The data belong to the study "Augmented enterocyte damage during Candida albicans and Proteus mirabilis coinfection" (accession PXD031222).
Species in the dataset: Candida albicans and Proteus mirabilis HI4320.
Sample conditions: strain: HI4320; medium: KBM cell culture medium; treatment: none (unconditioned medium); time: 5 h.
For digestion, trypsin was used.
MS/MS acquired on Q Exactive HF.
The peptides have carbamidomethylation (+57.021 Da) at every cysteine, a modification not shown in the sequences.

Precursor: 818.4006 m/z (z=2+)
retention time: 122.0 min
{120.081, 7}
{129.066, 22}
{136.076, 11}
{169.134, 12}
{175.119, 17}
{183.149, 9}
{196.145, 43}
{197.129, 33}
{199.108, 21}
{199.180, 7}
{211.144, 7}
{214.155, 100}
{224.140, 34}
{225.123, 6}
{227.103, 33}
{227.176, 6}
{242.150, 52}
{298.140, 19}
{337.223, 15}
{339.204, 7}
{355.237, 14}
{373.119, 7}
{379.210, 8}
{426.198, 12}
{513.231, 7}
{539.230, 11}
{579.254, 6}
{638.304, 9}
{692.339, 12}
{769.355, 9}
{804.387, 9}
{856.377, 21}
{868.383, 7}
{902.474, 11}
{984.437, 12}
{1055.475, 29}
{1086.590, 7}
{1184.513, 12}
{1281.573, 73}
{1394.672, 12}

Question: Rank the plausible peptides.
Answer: QILPEAQSMVCGFR (confidence 99%)

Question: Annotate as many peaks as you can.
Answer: 120.081 imm(F); 175.119 y(1); 183.149 int LP-CO; 199.108 int PE-CO; 199.180 int IL-CO; 211.144 int LP; 214.155 a(2); 224.140 b(2)-H2O; 225.123 b(2)-NH3; 227.103 int PE; 227.176 int IL; 242.150 b(2); 298.140 int PEA; 337.223 b(3)-H2O; 355.237 b(3); 379.210 y(3); 426.198 int PEAQ; 513.231 int PEAQS; 539.230 y(4); 638.304 y(5); 769.355 y(6); 856.377 y(7); 984.437 y(8); 1055.475 y(9); 1184.513 y(10); 1281.573 y(11); 1394.672 y(12)
Probable co-eluting peptide: SEHPQLPLIAINTTAGTASEM[Oxidation]TR/3 at m/z 818.75, with 579.254 b(5); 692.339 b(6); 868.383 y(8); 902.474 b(8); 1086.590 b(10)